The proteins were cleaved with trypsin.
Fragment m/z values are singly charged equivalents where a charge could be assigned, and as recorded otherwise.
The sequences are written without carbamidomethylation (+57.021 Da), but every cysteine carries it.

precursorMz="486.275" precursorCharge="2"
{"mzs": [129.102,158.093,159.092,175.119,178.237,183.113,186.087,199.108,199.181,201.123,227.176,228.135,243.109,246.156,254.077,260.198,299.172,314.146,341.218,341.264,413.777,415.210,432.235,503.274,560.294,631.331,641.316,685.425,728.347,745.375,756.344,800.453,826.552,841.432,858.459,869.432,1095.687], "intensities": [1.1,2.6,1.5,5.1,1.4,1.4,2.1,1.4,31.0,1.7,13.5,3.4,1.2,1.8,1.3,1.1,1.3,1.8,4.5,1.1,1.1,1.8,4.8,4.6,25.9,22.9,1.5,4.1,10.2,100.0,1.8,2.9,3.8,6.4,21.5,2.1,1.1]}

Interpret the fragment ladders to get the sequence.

The precursor sits at m/z 486.275 with charge 2+, so the neutral mass is 970.535 Da.

Beginning at water plus a proton (19.018), read the y ions from the C-terminus:
y1 175.119: +156.101 = R
y2 246.156: +71.037 = A
y3 432.235: +186.079 = W
y4 503.274: +71.039 = A
y5 560.294: +57.020 = G
y6 631.331: +71.037 = A
y7 745.375: +114.044 = N
y8 858.459: +113.084 = L/I
The whole peptide (MH+) lies 113.08 above the last y ion, matching L/I

b ions: N-terminus first, starting mass one proton (1.007):
b2 227.176: +226.169 = possibly L/I + L/I
b3 341.218: +114.042 = N

Result: ILNAGAWAR, 970.535 Da (calculated). The mass differences alone cannot distinguish L from I.

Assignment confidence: secure, 99%
Ions assigned: {"175.119": "y_1", "246.156": "y_2", "432.235": "y_3", "503.274": "y_4", "560.294": "y_5", "631.331": "y_6", "745.375": "y_7", "858.459": "y_8", "227.176": "b_2", "341.218": "b_3", "158.093": "y_1-NH3", "415.210": "y_3-NH3", "728.347": "y_7-NH3", "841.432": "y_8-NH3", "199.181": "a_2", "186.087": "int NA", "228.135": "int LN", "243.109": "int NAG", "299.172": "int LNA", "314.146": "int NAGA", "159.092": "imm W"}